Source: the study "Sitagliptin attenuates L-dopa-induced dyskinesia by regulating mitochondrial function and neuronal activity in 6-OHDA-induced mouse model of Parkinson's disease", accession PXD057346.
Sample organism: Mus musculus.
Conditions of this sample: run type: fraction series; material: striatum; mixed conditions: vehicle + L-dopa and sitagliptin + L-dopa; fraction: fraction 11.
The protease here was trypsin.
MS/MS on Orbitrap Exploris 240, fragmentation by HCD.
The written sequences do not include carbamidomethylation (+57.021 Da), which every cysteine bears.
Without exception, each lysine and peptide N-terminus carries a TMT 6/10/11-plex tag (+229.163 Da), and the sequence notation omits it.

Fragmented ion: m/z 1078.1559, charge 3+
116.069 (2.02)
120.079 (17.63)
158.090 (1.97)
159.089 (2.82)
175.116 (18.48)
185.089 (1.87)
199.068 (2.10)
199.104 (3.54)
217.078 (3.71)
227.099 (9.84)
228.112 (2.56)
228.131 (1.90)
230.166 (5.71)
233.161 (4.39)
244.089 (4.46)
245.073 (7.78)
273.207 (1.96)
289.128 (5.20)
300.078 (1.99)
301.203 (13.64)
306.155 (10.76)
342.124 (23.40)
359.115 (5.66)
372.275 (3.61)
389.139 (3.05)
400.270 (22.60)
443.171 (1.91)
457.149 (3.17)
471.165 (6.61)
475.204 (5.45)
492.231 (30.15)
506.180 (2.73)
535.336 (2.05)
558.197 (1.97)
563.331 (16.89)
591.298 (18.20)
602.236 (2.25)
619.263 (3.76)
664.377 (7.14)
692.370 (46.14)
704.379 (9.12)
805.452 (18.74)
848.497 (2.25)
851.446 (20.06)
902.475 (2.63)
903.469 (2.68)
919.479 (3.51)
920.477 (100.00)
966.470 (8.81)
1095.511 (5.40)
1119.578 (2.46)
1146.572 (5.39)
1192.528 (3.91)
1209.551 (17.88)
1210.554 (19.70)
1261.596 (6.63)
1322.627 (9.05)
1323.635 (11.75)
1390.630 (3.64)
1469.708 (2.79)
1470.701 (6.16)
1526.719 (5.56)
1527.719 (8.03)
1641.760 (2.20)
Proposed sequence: AVYELDPEDESNN(deam)GFINEDFIVWMR
Posterior probability: 95%
Lower-ranked matches: none found
Mods: deamidation on N13
Molecular formula: C142[13C]4H211N32[15N]O48S
Matched intensity: 93%
From protein: Cell cycle control protein 50A (Tmem30a, Q8VEK0)
Location: 241-265
Order not fixed by the main ion series: P7-E8, S11-N12
Annotated peaks:
116.069 (2.02) "?"
120.079 (17.63) "F immonium"
158.090 (1.97) "y1-NH3"
159.089 (2.82) "W immonium"
175.116 (18.48) "y1"
185.089 (1.87) "?"
199.068 (2.10) "internal ES-H2O"
199.104 (3.54) "internal PE-CO"
217.078 (3.71) "internal ES"
227.099 (9.84) "internal PE"
228.112 (2.56) "?"
228.131 (1.90) "internal IN"
230.166 (5.71) "cleaved tag"
233.161 (4.39) "?"
244.089 (4.46) "internal NE"
245.073 (7.78) "internal ED"
273.207 (1.96) "a1"
289.128 (5.20) "y2-NH3"
300.078 (1.99) "?"
301.203 (13.64) "b1"
306.155 (10.76) "y2"
342.124 (23.40) "internal DPE"
359.115 (5.66) "internal NED"
372.275 (3.61) "a2"
389.139 (3.05) "?"
400.270 (22.60) "b2"
443.171 (1.91) "?"
457.149 (3.17) "internal DPED"
471.165 (6.61) "internal PEDE"
475.204 (5.45) "y3-NH3"
492.231 (30.15) "y3"
506.180 (2.73) "internal NEDF"
535.336 (2.05) "a3"
558.197 (1.97) "internal PEDES"
563.331 (16.89) "b3"
591.298 (18.20) "y4"
602.236 (2.25) "?"
619.263 (3.76) "?"
664.377 (7.14) "a4"
692.370 (46.14) "b4"
704.379 (9.12) "y5"
805.452 (18.74) "b5"
848.497 (2.25) "?"
851.446 (20.06) "y6"
902.475 (2.63) "b6-H2O"
903.469 (2.68) "?"
919.479 (3.51) "?"
920.477 (100.00) "b6"
966.470 (8.81) "y7"
1095.511 (5.40) "y8"
1119.578 (2.46) "?"
1146.572 (5.39) "b8"
1192.528 (3.91) "y9-NH3"
1209.551 (17.88) "y9"
1210.554 (19.70) "y9 iso1"
1261.596 (6.63) "b9"
1322.627 (9.05) "y10"
1323.635 (11.75) "y10 iso1"
1390.630 (3.64) "b10"
1469.708 (2.79) "y11"
1470.701 (6.16) "?"
1526.719 (5.56) "y12"
1527.719 (8.03) "y12 iso1"
1641.760 (2.20) "y13"